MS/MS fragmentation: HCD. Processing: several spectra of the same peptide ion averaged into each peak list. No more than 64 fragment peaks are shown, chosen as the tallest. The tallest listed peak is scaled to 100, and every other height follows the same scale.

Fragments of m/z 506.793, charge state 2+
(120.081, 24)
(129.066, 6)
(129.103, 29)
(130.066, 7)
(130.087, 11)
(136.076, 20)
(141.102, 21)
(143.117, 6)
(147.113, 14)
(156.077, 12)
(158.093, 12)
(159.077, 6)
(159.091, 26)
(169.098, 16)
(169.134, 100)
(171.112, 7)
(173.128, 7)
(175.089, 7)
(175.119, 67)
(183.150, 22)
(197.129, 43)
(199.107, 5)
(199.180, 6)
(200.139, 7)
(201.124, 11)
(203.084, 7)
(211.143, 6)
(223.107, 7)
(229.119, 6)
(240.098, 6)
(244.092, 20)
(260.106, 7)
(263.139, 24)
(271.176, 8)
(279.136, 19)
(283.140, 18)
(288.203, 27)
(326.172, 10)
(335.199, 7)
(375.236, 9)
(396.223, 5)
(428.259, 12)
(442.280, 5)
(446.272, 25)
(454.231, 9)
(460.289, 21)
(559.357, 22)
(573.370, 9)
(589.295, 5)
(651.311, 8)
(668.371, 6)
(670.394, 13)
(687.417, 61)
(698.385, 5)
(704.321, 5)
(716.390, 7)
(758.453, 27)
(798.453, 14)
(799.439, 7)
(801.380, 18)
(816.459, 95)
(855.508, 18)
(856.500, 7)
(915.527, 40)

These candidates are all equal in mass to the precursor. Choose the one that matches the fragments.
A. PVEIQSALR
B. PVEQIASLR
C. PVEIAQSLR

B, which is PVEQIASLR. Ion types: b and y; matched: 8 for A, 11 for B and 8 for C.

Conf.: 0.99
Peak identities:
mz,ion
158.093,y1-NH3
159.077,int(AS)
169.134,a2
173.128,int(SL-CO)
175.119,y1
197.129,b2
201.124,int(SL)
229.119,int(VE)
271.176,y2-NH3
288.203,y2
326.172,b3
375.236,y3
428.259,y4-H2O
446.272,y4
454.231,b4
559.357,y5
670.394,y6-NH3
687.417,y6
798.453,y7-H2O
799.439,y7-NH3
816.459,y7
915.527,y8